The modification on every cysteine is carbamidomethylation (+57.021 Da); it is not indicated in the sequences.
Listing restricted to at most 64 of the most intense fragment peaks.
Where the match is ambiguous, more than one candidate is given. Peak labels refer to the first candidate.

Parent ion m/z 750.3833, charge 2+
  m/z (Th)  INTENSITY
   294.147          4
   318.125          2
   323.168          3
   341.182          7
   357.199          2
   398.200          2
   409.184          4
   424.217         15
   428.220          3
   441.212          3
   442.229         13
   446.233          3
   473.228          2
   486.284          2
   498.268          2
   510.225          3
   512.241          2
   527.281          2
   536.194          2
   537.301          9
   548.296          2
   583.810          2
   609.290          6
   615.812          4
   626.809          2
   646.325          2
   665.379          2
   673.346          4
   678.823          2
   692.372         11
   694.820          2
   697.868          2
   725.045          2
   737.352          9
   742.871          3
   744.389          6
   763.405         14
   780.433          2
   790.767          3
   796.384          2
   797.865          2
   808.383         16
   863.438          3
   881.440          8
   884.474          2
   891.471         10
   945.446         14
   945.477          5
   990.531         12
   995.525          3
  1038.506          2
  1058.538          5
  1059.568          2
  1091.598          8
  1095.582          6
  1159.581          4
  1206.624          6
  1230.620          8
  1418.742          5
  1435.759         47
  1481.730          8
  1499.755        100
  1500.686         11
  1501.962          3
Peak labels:
* 294.147 = y2 +M[Oxidation]K
* 510.225 = y4 +TD
* 609.290 = y5 +V
* 737.352 = y6 +Q
* 808.383 = y7 +A
* 945.446 = y8 +H
* 473.228 = y8^2
* 1058.538 = y9 +L
* 1159.581 = y10 +T
* 1230.620 = y11 +A
* 615.812 = y11^2
* 341.182 = b3 +[Formyl]-QIA
* 442.229 = b4 +T
* 692.372 = b6 +LH
* 763.405 = b7 +A
* 891.471 = b8 +Q
* 446.233 = b8^2
* 990.531 = b9 +V
* 1091.598 = b10 +T
* 1206.624 = b11 +D
* 744.389 = y7-CH4SO
* 1095.582 = y10-CH4SO
* 583.810 = y11-CH4SO^2
* 323.168 = b3-H2O
* 424.217 = b4-H2O
* 537.301 = b5-H2O
* 1499.755 = precursor
Putative peptide: [Formyl]-QIATLHAQVTDM[Oxidation]K (highly likely)
PTMs: formylation on the N-terminus and oxidation on M12
Mass error: +4.7 ppm
Bond coverage: 10 of 12
Protein match: Myosin-9 (Myh9, Q8VDD5)
Protein positions: 1358-1370
Protein's organism: Mus musculus
Measured neutral mass: 1498.752 Da
Order not fixed by the main ion series: Q1-I2, M12-K13

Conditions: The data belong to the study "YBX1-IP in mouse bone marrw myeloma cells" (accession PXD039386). The analysed material came from Mus musculus. The protein sample was treated with trypsin for digestion. Measured on Q Exactive HF (CID).